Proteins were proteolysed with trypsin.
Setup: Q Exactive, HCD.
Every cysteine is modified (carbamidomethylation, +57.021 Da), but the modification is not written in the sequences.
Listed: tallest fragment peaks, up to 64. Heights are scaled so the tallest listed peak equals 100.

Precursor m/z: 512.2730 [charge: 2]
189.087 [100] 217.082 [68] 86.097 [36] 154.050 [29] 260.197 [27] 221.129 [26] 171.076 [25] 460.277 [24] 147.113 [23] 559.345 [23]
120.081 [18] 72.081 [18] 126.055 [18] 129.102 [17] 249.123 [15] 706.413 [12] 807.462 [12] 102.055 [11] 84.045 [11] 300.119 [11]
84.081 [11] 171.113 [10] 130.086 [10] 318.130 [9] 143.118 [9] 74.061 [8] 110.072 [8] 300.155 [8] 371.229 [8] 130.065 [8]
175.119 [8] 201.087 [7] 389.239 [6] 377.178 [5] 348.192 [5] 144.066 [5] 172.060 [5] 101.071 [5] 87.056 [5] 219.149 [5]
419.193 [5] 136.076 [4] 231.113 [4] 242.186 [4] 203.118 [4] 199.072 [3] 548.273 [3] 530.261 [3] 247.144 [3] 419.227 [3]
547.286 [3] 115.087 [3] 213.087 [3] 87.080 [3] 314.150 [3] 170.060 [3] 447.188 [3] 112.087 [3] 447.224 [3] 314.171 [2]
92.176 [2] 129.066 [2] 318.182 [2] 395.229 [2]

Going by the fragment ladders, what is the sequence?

Precursor m/z = 512.2730, charge = 2+, neutral mass = 1022.531 Da.

The y-ion series, read from the C-terminus, with a start of 19.018 (water plus a proton):
y1 147.113: +128.095 = K
y2 260.197: +113.084 = L/I
y3 389.239: +129.042 = E
y4 460.277: +71.038 = A
y5 559.345: +99.068 = V
y6 706.413: +147.068 = F
y7 807.462: +101.049 = T
What is left from the last y ion to MH+: 216.08 = a gap that may be D + T, or E + S (this step gives no order)

Stepping through the b ions from the N-terminus, beginning from a proton (1.007):
b2 217.082: +216.075 = a gap that may be D + T, or E + S (this step gives no order)
b3 318.130: +101.048 = T

What the steps support is (216.075 Da)TFVAELK; they leave the rest open. Read L as L or I.

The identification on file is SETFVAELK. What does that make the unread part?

- SE: calculated 216.075, observed 216.075
Peptide mass: 1022.528 Da (calculated).

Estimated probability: 0.99
Assignments:
y1: 147.113
y2: 260.197
y3: 389.239
y4: 460.277
y5: 559.345
y6: 706.413
y7: 807.462
b2: 217.082
b3: 318.130
y1-H2O: 129.102
y1-NH3: 130.086
y2-H2O: 242.186
y3-H2O: 371.229
y7-H2O^2: 395.229
b2-H2O: 199.072
b3-H2O: 300.119
b4-H2O: 447.188
a2: 189.087
int VA-CO: 143.118
int VA: 171.113
int AE: 201.087
int FV-CO: 219.149
int TF-CO: 221.129
int TF-H2O: 231.113
int FV: 247.144
int TF: 249.123
int VAE: 300.155
int AEL: 314.171
int FVA: 318.182
int TFV: 348.192
int TFVA: 419.227
int FVAE: 447.224
imm(V): 72.081
imm(T): 74.061
imm(E-H2O): 84.045
imm(K-NH3): 84.081
imm(L/I): 86.097
imm(E): 102.055
imm(F): 120.081